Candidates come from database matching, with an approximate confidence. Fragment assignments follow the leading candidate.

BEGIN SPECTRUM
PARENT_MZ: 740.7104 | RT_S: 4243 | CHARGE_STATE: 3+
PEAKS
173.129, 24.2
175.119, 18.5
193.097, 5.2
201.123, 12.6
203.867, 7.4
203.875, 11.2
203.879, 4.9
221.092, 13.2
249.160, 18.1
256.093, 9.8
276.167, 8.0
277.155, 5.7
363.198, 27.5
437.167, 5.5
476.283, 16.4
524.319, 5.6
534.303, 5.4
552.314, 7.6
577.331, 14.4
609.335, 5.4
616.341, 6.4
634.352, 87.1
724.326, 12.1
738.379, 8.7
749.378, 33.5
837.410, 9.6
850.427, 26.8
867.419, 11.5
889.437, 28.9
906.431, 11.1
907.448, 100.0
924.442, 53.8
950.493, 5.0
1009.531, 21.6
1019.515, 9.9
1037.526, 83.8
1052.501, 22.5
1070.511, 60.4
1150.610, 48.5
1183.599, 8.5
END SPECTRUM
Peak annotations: 175.119 = y1 +R | 276.167 = y2 +T | 363.198 = y3 +S | 476.283 = y4 +I | 577.331 = y5 +T | 634.352 = y6 +G | 749.378 = y7 +D | 850.427 = y8 +T | 907.448 = y9 +G | 1070.511 = y10 +Y | 1183.599 = y11 +L | 201.123 = b2 +SI | 552.314 = b5 +LTH | 609.335 = b6 +G | 738.379 = b7 +E | 867.419 = b8 +E | 924.442 = b9 +G | 1037.526 = b10 +L | 1150.610 = b11 +L | 616.341 = y6-H2O | 889.437 = y9-H2O | 1052.501 = y10-H2O | 534.303 = b5-H2O | 906.431 = b9-H2O | 1019.515 = b10-H2O | 173.129 = a2 | 524.319 = a5 | 1009.531 = a10 | 193.097 = internal YG-CO | 221.092 = internal YG | 249.160 = internal LY-CO | 277.155 = internal LY | 437.167 = internal YGTD
Suggested sequence: SILTHGEEGLLYGTDGTISTR
Confidence in the match: very strong
PTMs: none
Cleavages seen: 17 of 20
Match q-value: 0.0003
Measured neutral mass: 2219.109 Da
Order not shown by the fragments: S1-I2, L3-H5

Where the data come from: Digestion: trypsin. Measurements were performed with Q Exactive as the instrument.